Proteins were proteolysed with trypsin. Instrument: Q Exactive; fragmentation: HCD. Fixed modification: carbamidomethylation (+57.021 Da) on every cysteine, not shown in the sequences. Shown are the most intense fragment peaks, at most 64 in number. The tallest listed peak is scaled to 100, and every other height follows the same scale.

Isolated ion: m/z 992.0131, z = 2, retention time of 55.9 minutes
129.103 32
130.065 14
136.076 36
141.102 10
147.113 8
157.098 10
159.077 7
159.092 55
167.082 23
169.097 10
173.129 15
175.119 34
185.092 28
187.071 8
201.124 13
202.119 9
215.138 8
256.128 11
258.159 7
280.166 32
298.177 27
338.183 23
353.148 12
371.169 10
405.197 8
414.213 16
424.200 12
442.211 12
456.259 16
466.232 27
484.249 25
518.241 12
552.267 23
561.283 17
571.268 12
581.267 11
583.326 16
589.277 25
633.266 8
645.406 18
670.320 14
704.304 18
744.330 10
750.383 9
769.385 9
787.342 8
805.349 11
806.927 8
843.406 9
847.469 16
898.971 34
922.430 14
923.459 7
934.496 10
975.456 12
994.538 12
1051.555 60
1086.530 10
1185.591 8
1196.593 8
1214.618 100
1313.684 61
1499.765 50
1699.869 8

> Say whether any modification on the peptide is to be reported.
No.

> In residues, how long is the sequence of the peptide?
Residues: 18.

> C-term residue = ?
Residue: lysine (K).

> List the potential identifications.
DAPSLWVYGFSDRVGSVK, 99%

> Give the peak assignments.
mz,ion
1214.62,y11
1313.68,y12
1051.56,y10
159.09,W immonium
1499.77,y13
136.08,Y immonium
898.97,y16++
129.10,y1-H2O
280.17,internal-PSL-H2O
185.09,internal-PS
298.18,internal-PSL
466.23,b5-H2O
167.08,internal-PS-H2O
645.41,y6
583.33,internal-PSLWV
847.47,y8
173.13,internal-SL-CO
670.32,b6
201.12,internal-SL
353.15,b4-H2O
994.54,y9
256.13,a3
157.10,internal-VG
934.50,y17++
141.10,internal-AP-CO
169.10,internal-AP
750.38,y13++
769.39,b7
1196.59,y11-H2O
1699.87,y15
806.93,y14++
147.11,y1
187.07,b2
159.08,a2